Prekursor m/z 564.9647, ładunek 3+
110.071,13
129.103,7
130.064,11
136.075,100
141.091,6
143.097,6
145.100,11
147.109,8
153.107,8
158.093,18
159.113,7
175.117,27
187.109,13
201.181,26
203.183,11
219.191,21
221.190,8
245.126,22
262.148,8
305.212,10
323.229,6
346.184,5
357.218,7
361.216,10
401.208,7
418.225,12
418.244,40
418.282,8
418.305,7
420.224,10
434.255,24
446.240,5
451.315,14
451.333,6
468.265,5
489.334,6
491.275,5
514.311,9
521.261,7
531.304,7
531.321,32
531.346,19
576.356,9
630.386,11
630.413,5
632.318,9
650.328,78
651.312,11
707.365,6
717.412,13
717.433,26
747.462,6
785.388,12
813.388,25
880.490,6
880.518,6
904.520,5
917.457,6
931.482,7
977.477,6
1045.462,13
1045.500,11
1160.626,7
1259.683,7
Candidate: (itraq8)-ETDYYSVLGVSR
Posterior probability: 99%
Also possible: none
Formula: C68[13C]7H117N18[15N]O25
Calculated monoisotopic mass: 1691.8673 Da
Intensity explained: 55%
Bond coverage: 10 of 11
Precursor neutral mass: 1691.872 Da
Cleavage: one end was not made by the enzyme
Order not shown by the fragments: T2-D3
What each peak is:
136.075,Y immonium
158.093,y(1)-NH3
175.117,y(1)
245.126,y(2)-NH3
262.148,y(2)
305.212,tag ion
361.216,y(3)
401.208,y(4)-NH3
418.244,y(4)
434.255,b(1)
531.321,y(5)
630.386,y(6)
632.318,b(3)-H2O
650.328,b(3)
717.433,y(7)
785.388,a(4)
813.388,b(4)
880.490,y(8)
1045.462,b(6)-H2O

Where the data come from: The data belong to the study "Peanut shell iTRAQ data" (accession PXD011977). The analysed material came from Arachis hypogaea. Conditions of this sample: run type: fraction series; material: shell; extract: high-pH reversed-phase peptide fraction; itraq channels: mixed treatment conditions. Enzyme: trypsin. Spectra from TripleTOF 5600.